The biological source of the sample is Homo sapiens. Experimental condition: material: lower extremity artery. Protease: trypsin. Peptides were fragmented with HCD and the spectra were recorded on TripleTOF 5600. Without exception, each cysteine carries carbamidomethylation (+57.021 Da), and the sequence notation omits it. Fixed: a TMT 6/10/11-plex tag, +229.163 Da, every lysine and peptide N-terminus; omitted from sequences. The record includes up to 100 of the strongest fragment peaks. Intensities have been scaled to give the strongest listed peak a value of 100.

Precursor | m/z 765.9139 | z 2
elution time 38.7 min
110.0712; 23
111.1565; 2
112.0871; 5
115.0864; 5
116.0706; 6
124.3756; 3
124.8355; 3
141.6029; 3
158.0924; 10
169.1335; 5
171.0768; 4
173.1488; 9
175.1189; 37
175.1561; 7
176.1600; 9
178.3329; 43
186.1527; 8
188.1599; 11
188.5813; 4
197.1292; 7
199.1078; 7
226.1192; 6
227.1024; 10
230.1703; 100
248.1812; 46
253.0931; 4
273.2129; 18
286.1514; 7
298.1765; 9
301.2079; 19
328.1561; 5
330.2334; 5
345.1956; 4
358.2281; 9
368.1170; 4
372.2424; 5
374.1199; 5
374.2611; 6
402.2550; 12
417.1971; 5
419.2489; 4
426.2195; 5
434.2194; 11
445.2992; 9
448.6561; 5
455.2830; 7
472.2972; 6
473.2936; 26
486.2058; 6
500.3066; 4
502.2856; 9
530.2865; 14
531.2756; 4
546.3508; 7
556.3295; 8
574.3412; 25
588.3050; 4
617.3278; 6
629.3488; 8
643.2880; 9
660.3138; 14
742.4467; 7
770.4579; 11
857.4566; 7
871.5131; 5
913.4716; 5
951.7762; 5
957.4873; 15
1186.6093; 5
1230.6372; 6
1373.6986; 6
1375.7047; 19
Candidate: ATATPVTPEMQR, 99%
PTMs: only the fixed ones
Elemental formula: C62[13C]4H112N17[15N]O21S
Calculated monoisotopic mass: 1529.8075 Da
Explained intensity: 49%
Cleavages seen: 8 of 11
From protein: Nebulin (NEB, P20929)
Position in protein: 8172-8183
Organism: Homo sapiens
Observed mass: 1529.813 Da
Order not fixed by the main ion series: P5-V6, P8-E9, M10-Q11
Peaks accounted for: 112.0871 is immonium R-NH3, 158.0924 is y1-NH3+, 175.1189 is y1+, 230.1703 is tag ion, 273.2129 is a1+, 286.1514 is y2-NH3+, 298.1765 is internal TPV, 301.2079 is b1+, 374.2611 is a2+, 402.2550 is b2+, 417.1971 is y3-NH3+, 434.2194 is y3+, 445.2992 is a3+, 455.2830 is b3-H2O+, 473.2936 is b3+, 486.2058 is internal PEMQ, 556.3295 is b4-H2O+, 574.3412 is b4+, 643.2880 is y5-NH3+, 660.3138 is y5+, 770.4579 is b6+, 871.5131 is b7+, 957.4873 is y8+, 1230.6372 is y11+